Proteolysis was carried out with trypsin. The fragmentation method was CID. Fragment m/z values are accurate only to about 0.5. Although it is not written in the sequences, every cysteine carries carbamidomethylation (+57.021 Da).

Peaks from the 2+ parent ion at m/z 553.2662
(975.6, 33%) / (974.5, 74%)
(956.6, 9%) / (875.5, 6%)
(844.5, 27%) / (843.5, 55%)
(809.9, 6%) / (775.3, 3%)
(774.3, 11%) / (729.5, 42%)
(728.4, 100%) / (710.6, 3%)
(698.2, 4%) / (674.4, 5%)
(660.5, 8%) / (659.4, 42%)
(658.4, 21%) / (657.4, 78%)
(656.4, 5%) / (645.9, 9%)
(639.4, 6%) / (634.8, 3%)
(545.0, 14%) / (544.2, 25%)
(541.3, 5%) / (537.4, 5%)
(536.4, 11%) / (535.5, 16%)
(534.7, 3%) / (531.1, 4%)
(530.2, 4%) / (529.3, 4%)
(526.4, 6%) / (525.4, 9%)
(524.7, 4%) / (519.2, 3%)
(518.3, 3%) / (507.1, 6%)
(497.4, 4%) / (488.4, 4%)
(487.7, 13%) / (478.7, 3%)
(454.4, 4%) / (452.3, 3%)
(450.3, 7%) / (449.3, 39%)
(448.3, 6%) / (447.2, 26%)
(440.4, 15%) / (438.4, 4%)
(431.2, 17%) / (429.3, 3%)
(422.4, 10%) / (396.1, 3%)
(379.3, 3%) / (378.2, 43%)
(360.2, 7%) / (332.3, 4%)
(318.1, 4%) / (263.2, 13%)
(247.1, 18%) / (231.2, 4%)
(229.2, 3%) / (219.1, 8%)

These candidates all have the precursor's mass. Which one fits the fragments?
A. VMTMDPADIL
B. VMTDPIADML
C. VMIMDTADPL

The answer is B. Matches (b and y ions) = 7 for A, 14 for B and 4 for C.

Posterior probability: 99%
Ion assignments: 231.2: b2, 263.2: y2, 332.3: b3, 360.2: y3-H2O, 378.2: y3, 379.3: y3 13C, 429.3: b4-H2O, 431.2: y4-H2O, 447.2: b4, 448.3: b4 13C, 449.3: y4, 450.3: y4 13C, 639.4: b6-H2O, 657.4: b6, 658.4: b6 13C, 659.4: y6, 660.5: y6 13C, 728.4: b7, 729.5: b7 13C, 774.3: y7, 775.3: y7 13C, 843.5: b8, 844.5: b8 13C, 875.5: y8, 974.5: b9, 975.6: b9 13C